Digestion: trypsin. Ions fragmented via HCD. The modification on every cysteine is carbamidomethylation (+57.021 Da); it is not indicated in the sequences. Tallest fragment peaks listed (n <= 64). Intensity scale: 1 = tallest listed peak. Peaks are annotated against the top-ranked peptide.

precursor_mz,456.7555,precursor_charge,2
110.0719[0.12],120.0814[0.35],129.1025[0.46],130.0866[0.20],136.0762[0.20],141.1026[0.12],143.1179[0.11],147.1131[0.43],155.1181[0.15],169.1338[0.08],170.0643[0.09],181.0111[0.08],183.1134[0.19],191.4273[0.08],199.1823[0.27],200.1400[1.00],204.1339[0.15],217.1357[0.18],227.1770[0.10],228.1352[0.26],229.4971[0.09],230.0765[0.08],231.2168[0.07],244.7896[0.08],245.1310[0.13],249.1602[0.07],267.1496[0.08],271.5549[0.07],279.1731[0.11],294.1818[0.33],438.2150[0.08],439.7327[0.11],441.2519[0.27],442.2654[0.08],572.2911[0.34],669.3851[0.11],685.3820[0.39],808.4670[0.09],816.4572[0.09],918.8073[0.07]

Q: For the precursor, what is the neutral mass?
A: 911.496 Da, the result of (m/z minus 1.00728) times 2.

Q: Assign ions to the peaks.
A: {"imm F": 120.0814, "y1-H2O": 129.1025, "y1-NH3": 130.0866, "y1": 147.1131, "internal II-CO": 199.1823, "a2": 200.1400, "internal IM-CO": 217.1357, "internal II": 227.1770, "b2": 228.1352, "internal IM": 245.1310, "y2": 294.1818, "y3": 441.2519, "y4": 572.2911, "y5": 685.3820}

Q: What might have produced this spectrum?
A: NIIMFFK
Reliability: 0.99

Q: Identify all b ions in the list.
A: b2.

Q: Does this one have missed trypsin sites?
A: None were missed.

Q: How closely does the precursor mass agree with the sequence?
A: Using the theoretical m/z of 456.7542, one obtains an error of +2.8 ppm.

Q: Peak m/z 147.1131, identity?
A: The peak at m/z 147.1131 is assigned to y1, which represents the last residue (K), charge 1+.